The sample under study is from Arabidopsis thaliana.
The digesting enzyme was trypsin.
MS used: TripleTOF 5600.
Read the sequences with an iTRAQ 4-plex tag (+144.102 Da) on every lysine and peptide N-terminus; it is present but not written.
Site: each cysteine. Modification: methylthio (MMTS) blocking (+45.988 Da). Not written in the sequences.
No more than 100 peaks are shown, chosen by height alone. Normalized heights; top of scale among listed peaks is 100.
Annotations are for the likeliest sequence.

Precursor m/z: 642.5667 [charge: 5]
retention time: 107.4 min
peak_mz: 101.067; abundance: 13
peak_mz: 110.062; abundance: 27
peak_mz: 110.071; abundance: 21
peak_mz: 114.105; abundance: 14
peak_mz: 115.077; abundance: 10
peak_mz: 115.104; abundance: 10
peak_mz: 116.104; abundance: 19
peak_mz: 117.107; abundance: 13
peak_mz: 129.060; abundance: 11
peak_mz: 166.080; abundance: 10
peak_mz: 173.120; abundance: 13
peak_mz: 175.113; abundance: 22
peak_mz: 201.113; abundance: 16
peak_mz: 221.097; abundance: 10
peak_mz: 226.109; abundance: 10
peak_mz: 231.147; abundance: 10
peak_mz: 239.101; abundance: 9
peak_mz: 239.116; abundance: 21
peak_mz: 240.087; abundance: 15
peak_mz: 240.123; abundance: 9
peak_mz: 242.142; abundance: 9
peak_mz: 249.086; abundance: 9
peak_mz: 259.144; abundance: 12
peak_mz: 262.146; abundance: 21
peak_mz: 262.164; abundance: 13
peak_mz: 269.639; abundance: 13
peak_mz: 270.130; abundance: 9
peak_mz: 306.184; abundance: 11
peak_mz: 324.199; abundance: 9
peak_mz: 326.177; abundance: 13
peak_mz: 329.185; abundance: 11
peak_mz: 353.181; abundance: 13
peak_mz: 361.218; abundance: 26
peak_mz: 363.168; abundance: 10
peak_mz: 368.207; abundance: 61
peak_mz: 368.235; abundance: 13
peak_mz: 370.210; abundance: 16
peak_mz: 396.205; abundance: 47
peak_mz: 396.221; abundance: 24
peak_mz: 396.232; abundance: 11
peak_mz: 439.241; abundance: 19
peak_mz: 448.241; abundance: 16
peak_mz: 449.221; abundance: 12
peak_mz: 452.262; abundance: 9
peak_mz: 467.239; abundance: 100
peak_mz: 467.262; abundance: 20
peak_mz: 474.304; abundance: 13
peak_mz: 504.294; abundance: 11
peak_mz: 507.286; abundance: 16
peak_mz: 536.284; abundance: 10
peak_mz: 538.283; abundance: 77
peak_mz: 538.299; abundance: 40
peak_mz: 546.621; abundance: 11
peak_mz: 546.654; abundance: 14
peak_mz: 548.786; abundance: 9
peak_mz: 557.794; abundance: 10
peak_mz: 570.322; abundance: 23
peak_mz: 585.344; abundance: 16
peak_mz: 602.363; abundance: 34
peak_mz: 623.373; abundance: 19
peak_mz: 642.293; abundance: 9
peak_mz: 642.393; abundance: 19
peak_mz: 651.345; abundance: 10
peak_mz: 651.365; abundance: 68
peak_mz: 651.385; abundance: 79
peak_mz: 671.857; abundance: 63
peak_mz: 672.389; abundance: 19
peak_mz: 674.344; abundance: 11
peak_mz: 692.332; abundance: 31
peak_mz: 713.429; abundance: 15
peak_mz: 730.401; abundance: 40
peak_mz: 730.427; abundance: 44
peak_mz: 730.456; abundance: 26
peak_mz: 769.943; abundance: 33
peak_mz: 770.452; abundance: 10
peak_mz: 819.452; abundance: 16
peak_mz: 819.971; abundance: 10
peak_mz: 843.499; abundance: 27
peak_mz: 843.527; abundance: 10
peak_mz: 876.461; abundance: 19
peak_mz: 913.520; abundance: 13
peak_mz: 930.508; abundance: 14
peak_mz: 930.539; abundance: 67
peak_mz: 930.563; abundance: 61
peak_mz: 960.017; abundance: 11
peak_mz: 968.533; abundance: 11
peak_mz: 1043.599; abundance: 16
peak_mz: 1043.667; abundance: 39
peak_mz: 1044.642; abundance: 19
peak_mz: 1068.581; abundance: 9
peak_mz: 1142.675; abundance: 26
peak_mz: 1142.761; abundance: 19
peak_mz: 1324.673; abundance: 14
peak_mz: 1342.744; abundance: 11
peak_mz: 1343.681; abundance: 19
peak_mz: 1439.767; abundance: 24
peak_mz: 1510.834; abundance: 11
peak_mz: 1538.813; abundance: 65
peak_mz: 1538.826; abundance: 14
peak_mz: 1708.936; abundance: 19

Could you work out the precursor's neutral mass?
Evaluating 5 × (m/z − 1.00728) gives 3207.797 Da.

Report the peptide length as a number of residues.
30 residues.

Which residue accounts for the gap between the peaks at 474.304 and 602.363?
A difference of 128.059 is observed; it matches glutamine (Q), residue mass 128.059.

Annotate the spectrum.
361.218 y3 +VSR; 474.304 y4 +L; 602.363 y5 +Q; 730.427 y6 +Q; 843.499 y7 +L; 930.539 y8 +S; 1142.675 y10 +VL; 396.205 b3 +GGH; 467.239 b4 +A; 538.283 b5 +A; 651.365 b6 +I; 557.794 b10 2+; 671.857 b12 2+ +ID; 448.241 b12 3+; 1439.767 b13 +P; 1538.826 b14 +V; 819.452 b15 2+ +V; 1708.936 b16 +A; 570.322 b16 3+; 585.344 y5-NH3; 913.520 y8-NH3; 730.401 b7-H2O; 548.786 b10-H2O 2+; 1324.673 b12-H2O; 623.373 a6; 1510.834 a14; 329.185 internal-SLQ; 370.210 internal-LQQ; 110.071 immonium H; 114.105 reporter ion; 115.104 reporter ion; 116.104 reporter ion; 117.107 reporter ion

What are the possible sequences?
1) GGHAAIPQHTIDPVVAASSIVLSLQQLVSR (secure, 99%)

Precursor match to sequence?
m/z calculated: 642.5643. Resulting error: +3.8 ppm.

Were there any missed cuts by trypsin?
No, none.

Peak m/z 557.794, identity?
Ion: b10 2+. m/z: 557.794. Corresponds to the first 10 residues (GGHAAIPQHT), charge 2+.

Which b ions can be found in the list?
b3, b4, b5, b6, b10, b12, b13, b14, b15 and b16.